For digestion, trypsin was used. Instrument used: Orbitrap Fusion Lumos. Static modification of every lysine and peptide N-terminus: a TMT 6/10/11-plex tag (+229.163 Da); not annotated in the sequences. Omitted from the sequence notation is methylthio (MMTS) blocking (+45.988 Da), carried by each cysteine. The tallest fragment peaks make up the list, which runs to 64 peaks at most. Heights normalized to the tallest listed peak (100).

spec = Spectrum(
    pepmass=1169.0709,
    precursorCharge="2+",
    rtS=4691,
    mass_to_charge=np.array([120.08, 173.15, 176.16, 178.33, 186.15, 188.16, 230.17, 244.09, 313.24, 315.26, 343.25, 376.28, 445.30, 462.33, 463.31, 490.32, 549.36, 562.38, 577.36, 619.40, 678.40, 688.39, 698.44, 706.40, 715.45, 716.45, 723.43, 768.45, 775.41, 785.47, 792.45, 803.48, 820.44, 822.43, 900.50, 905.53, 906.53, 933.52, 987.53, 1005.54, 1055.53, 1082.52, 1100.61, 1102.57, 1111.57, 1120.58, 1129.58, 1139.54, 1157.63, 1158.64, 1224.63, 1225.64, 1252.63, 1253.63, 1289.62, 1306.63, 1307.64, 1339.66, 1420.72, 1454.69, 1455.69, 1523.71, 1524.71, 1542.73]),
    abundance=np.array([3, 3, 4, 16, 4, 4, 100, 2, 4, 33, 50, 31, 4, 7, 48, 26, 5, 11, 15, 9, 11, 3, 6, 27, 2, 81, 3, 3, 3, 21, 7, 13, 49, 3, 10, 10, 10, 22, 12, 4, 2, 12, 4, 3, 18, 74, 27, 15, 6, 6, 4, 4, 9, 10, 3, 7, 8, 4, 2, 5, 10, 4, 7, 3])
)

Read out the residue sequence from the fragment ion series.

A precursor at m/z 1169.0709 with charge 2+ means a neutral mass of 2336.127 Da.

y series, read from the C-terminus, beginning at water plus a proton (19.018):
y1 376.28: +357.26 = K(+229.16)
y2 463.31: +87.03 = S
y3 562.38: +99.07 = V
y4 619.40: +57.02 = G
y5 716.45: +97.05 = P
Beyond the last y ion, up to the whole peptide (MH+): 1620.68 = unidentified residues

b series read N-terminus first; origin at a proton (1.007):
b1 343.25: +342.24 = L/I with the terminal +229.16
b2 490.32: +147.07 = F
b3 577.36: +87.04 = S
b4 706.40: +129.04 = E
b5 820.44: +114.04 = N
b6 933.52: +113.08 = L/I
b7 1082.52: +149.00 = C(+45.99)
b8 1139.54: +57.02 = G
b9 1252.63: +113.09 = L/I
b10 1339.66: +87.03 = S
b11 1454.69: +115.03 = D

b 1454.69 plus y 716.45 differs from the neutral mass plus two protons by 167.00 = S(+79.97)

The spectrum is assigned to IFSENICGLSDS[Phospho]PGVSK, calculated mass 2336.120 Da. These steps cannot tell L from I.

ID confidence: 99%
Interpreted peaks:
y1 +K 376.28
y2 +S 463.31
y3 +V 562.38
y4 +G 619.40
y5 +P 716.45
b1 +I 343.25
b2 +F 490.32
b3 +S 577.36
b4 +E 706.40
b5 +N 820.44
b6 +I 933.52
b7 +C 1082.52
b8 +G 1139.54
b9 +L 1252.63
b10 +S 1339.66
b11 +D 1454.69
y2-18 445.30
y5-18 698.44
y6-98 785.47
y7-98 900.50
y8-98 987.53
y9-98 1100.61
y10-98 1157.63
y11-98 1306.63
b4-18 688.39
b12-98 1523.71
a1 315.26
a2 462.33
a3 549.36
a4 678.40
a5 792.45
a6 905.53
a9 1224.63
int. EN 244.09
F immonium 120.08
intact tag 230.17
a6 isotope 906.53
y10-98 isotope 1158.64
a9 isotope 1225.64
b9 isotope 1253.63
y11-98 isotope 1307.64
b12-98 isotope 1524.71